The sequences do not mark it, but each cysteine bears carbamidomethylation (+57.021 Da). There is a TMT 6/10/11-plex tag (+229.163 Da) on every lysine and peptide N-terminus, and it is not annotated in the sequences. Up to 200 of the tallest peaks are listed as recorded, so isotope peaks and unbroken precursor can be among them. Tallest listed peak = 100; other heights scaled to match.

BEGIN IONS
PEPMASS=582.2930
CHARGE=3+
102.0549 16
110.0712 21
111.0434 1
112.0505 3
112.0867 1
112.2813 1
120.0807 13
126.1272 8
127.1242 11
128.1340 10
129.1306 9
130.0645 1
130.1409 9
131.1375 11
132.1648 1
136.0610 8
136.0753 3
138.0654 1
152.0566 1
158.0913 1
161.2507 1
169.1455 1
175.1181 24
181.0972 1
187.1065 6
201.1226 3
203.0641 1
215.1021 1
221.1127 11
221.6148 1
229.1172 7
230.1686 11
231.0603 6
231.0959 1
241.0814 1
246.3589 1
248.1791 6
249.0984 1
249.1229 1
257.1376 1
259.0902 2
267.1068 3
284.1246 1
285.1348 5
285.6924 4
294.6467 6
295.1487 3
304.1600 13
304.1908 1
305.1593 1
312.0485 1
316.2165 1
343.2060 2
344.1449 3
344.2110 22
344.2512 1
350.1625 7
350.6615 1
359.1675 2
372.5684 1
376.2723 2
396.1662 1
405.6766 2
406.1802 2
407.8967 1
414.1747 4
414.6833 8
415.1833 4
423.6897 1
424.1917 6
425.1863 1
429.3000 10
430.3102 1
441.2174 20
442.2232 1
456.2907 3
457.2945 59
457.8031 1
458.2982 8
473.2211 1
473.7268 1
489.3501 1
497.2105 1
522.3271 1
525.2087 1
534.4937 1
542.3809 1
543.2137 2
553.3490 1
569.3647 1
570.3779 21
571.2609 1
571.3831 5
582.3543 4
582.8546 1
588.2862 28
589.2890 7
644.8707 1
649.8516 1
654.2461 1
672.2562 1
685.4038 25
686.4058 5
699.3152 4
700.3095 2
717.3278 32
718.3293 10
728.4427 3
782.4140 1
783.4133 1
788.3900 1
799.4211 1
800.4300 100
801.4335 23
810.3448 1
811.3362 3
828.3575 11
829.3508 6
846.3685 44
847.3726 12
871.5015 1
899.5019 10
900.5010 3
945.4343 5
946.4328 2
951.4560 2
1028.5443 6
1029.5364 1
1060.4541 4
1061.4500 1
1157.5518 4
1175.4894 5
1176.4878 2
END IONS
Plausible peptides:
- NLLDDVEEFHER (0.99)
Mods: only the fixed ones
Formula: C73[13C]4H118N19[15N]O26
Error: -3.4 ppm
Intensity explained: 90%
Cleavages seen: 11 of 11
Measured neutral mass: 1743.857 Da
Residues the ladder does not order: none
Fragment annotation:
y1 +R 175.1181
y2 +E 304.1600
y3 +H 441.2174
y3²⁺ 221.1127
y4 +F 588.2862
y4²⁺ 294.6467
y5 +E 717.3278
y5²⁺ 359.1675
y6 +E 846.3685
y6²⁺ 423.6897
y7 +V 945.4343
y7²⁺ 473.2211
y8 +D 1060.4541
y9 +D 1175.4894
b1 +N 344.2110
b2 +L 457.2945
b3 +L 570.3779
b4 +D 685.4038
b5 +D 800.4300
b6 +V 899.5019
b7 +E 1028.5443
y1-NH3 158.0913
y3-NH3 424.1917
y4-NH3 571.2609
y5-H2O 699.3152
y5-H2O²⁺ 350.1625
y6-H2O 828.3575
y6-H2O²⁺ 414.6833
b3-NH3 553.3490
b5-H2O 782.4140
a1 316.2165
a2 429.3000
a3 542.3809
a6 871.5015
int(DV-CO) 187.1065
int(LD-CO) 201.1226
int(DD-CO) 203.0641
int(DV) 215.1021
int(LD) 229.1172
int(DD) 231.0603
int(EE-CO) 231.0959
int(EE-H2O) 241.0814
int(HE-H2O) 249.0984
int(FH-CO) 257.1376
int(EE) 259.0902
int(HE) 267.1068
int(FH) 285.1348
int(LDD) 344.1449
int(EFH-H2O) 396.1662
int(EFH) 414.1747
int(EEFH) 543.2137
immonium E 102.0549
immonium H 110.0712
immonium R-NH3 112.0867
immonium F 120.0807
whole tag 230.1686
tag reporter 126.1272
tag reporter 127.1242
tag reporter 128.1340
tag reporter 129.1306
tag reporter 130.1409
tag reporter 131.1375
y3²⁺ 13C 221.6148
y4²⁺ 13C 295.1487
y2 13C 305.1593
y5-H2O²⁺ 13C 350.6615
y6-H2O²⁺ 13C 415.1833
a2 13C 430.3102
y3 13C 442.2232
b2 13C 458.2982
y7²⁺ 13C 473.7268
b3 13C 571.3831
y4 13C 589.2890
b4 13C 686.4058
y5-H2O 13C 700.3095
y5 13C 718.3293
b5 13C 801.4335
y6-H2O 13C 829.3508
y6 13C 847.3726
b6 13C 900.5010
y7 13C 946.4328
b7 13C 1029.5364
y8 13C 1061.4500
y9 13C 1176.4878

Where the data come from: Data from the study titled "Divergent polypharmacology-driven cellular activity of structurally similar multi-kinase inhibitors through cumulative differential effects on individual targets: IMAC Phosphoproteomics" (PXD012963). The sample originates from Homo sapiens. The study compares two structurally related multi-kinase inhibitors, foretinib and cabozantinib, in lung cancer cells to explain their different anticancer activity. This dataset holds IMAC phosphoproteomics of H1155 cells treated with either drug or DMSO in duplicate, with all six samples combined in one TMT 6-plex pool and split into fractions. Sample details: strain: NCI-H1155; material: cells; health: lung cancer cell line; dose: 1 µM; time: 3 h; extract: IMAC phosphopeptide enrichment; tmt channels: DMSO vehicle, foretinib, cabozantinib (duplicates each). The peptides were measured on Q Exactive.